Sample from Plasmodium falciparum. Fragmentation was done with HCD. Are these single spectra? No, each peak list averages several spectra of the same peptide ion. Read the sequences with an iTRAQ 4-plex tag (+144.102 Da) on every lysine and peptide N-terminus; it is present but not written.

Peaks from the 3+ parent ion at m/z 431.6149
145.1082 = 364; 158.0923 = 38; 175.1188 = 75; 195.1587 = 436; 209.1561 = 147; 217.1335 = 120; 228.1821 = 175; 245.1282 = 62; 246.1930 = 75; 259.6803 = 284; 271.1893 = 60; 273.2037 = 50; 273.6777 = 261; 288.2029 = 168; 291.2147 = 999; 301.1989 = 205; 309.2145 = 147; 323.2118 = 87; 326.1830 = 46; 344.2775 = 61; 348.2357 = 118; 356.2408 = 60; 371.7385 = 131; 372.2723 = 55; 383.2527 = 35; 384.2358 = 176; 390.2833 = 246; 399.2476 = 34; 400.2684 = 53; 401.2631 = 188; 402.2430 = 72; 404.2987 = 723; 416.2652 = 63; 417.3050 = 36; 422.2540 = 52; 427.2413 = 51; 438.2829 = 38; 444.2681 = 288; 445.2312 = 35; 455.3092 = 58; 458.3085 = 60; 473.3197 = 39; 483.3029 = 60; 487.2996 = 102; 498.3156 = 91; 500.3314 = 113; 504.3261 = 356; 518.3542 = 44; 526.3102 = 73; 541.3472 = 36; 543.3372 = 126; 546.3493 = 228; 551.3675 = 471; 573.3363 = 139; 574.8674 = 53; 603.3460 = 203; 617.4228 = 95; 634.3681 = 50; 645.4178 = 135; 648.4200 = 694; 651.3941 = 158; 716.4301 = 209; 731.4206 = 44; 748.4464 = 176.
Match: KEVPFLK (99%)
Mods: only the fixed ones; Calculated monoisotopic mass: 1291.8229 Da; Explained intensity: 46%; Bond coverage: 6 of 6; Protein: Phospholipid scramblase (PLSCR, Q8IJH8); Residues whose order the peaks leave open: none
Interpreted peaks:
cleaved tag 145.1082
b1^2 209.1561
int PF-CO 217.1335
int PF 245.1282
y1-H2O 273.2037
b2^2 273.6777
y1 291.2147
b3^2 323.2118
b4^2 371.7385
y2 404.2987
b1 417.3050
a2 518.3542
b2 546.3493
y3 551.3675
a3 617.4228
b3 645.4178
y4 648.4200